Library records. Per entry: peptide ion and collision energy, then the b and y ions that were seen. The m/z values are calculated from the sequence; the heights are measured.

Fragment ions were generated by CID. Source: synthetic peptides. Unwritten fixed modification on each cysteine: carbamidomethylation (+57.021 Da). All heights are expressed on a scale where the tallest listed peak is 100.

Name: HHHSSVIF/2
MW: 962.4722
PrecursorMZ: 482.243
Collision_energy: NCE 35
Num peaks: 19
166.086 11 y1
250.112 1 b4²⁺
275.125 3 b2
279.170 7 y2
293.628 1 b5²⁺
343.162 20 b6²⁺
345.184 1 y6²⁺
378.239 1 y3
399.704 100 b7²⁺
412.184 2 b3
413.714 1 y7²⁺
465.271 29 y4
499.216 1 b4
552.303 1 y5
586.248 2 b5
685.316 16 b6
689.362 2 y6
798.401 8 b7
826.421 1 y7

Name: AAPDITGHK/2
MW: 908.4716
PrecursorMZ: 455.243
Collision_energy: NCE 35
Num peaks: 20
143.081 1 b2
147.113 1 y1
240.134 1 b3
278.166 1 y5²⁺
284.172 1 y2
335.680 1 y6²⁺
341.193 1 y3
355.161 1 b4
382.190 1 b8²⁺
384.206 100 y7²⁺
419.725 2 y8²⁺
442.241 2 y4
468.245 1 b5
555.325 1 y5
569.293 1 b6
626.314 1 b7
670.352 1 y6
763.373 1 b8
767.405 10 y7
838.442 1 y8

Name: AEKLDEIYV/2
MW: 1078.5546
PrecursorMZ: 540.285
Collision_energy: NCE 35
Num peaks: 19
201.087 3 b2
279.150 1 b5²⁺
281.150 57 y2
329.182 5 b3
343.671 1 b6²⁺
394.234 7 y3
400.213 2 b7²⁺
440.245 1 y7²⁺
442.266 5 b4
481.745 80 b8²⁺
523.276 9 y4
557.293 9 b5
638.303 2 y5
686.336 13 b6
751.387 4 y6
799.420 100 b7
879.482 12 y7
962.483 46 b8
1008.525 1 y8

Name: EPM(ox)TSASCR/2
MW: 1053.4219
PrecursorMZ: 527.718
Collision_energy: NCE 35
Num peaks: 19
175.119 15 y1
227.103 2 b2
247.113 1 y4²⁺
335.150 22 y2
341.153 4 y6²⁺
374.138 1 b3
414.671 51 y7²⁺
422.182 100 y3
463.197 18 y8²⁺
475.186 11 b4
493.219 91 y4
562.218 6 b5
580.251 44 y5
633.255 1 b6
681.298 37 y6
720.287 2 b7
828.334 5 y7
880.318 8 b8
925.387 9 y8

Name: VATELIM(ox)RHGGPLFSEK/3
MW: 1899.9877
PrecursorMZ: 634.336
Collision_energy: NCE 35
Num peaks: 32
182.097 1 y3²⁺
272.160 5 b3
276.155 4 y2
363.187 1 y3
389.211 1 y7²⁺
401.203 3 b4
486.251 7 y9²⁺
510.256 7 y4
514.287 7 b5
534.287 22 b9²⁺
562.798 15 b10²⁺
564.301 7 y10²⁺
591.308 31 b11²⁺
627.371 7 b6
694.361 33 y12²⁺
696.377 13 b13²⁺
720.393 13 y6
750.903 34 y13²⁺
769.911 10 b14²⁺
774.407 3 b7
777.414 9 y7
813.427 14 b15²⁺
815.424 36 y14²⁺
834.436 54 y8
865.948 100 y15²⁺
877.948 27 b16²⁺
901.467 40 y16²⁺
930.508 3 b8
971.495 5 y9
1067.567 2 b9
1124.588 1 b10
1629.842 1 y14

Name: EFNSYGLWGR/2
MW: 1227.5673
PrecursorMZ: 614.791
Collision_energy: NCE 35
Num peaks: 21
175.119 1 y1
232.140 27 y2
277.118 6 b2
376.198 1 y6²⁺
391.161 3 b3
418.220 75 y3
419.714 1 y7²⁺
476.735 8 y8²⁺
478.193 5 b4
531.304 12 y4
550.270 2 y9²⁺
588.325 100 y5
641.257 9 b5
698.278 1 b6
751.389 28 y6
811.362 6 b7
838.421 20 y7
952.464 23 y8
997.441 4 b8
1054.463 2 b9
1099.532 1 y9

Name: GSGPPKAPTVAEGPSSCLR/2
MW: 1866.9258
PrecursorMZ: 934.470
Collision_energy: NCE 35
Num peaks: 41
288.203 1 y2
299.135 1 b4
396.188 1 b5
397.214 1 b9²⁺
448.234 1 y3
482.267 1 b11²⁺
524.283 5 b6
535.266 1 y4
538.264 1 y10²⁺
595.320 20 b7
622.298 1 y5
637.314 1 y12²⁺
667.341 1 b15²⁺
672.832 1 y13²⁺
692.373 1 b8
719.350 4 y6
736.880 1 y14²⁺
776.372 30 y7
790.872 1 b17²⁺
793.420 1 b9
833.933 34 y16²⁺
847.414 1 b18²⁺
892.489 7 b10
905.415 8 y8
963.526 3 b11
976.452 16 y9
1075.520 4 y10
1092.568 12 b12
1149.590 2 b13
1176.568 2 y11
1246.643 1 b14
1273.620 100 y12
1333.675 1 b15
1344.658 37 y13
1420.707 1 b16
1472.753 2 y14
1569.805 6 y15
1580.737 1 b17
1666.858 1 y16
1693.821 2 b18
1723.880 1 y17

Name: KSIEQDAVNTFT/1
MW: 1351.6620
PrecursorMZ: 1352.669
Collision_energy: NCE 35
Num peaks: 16
458.261 2 b4
482.225 1 y4
581.293 1 y5
586.320 5 b5
652.330 1 y6
701.346 30 b6
767.357 1 y7
772.384 13 b7
871.452 60 b8
895.416 4 y8
985.495 28 b9
1024.458 3 y9
1086.543 31 b10
1137.542 1 y10
1224.574 2 y11
1233.611 100 b11

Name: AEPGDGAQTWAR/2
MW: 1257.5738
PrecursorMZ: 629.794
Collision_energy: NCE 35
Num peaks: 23
201.087 1 b2
246.156 1 y2
298.140 1 b3
355.161 1 b4
395.204 1 y7²⁺
432.235 1 y3
470.188 1 b5
527.210 1 b6
529.754 100 y10²⁺
533.283 1 y4
594.276 1 y11²⁺
598.247 1 b7
661.342 1 y5
726.305 1 b8
732.379 1 y6
789.400 2 y7
827.353 1 b9
904.427 1 y8
961.449 1 y9
1013.432 1 b10
1058.501 5 y10
1084.469 1 b11
1187.544 1 y11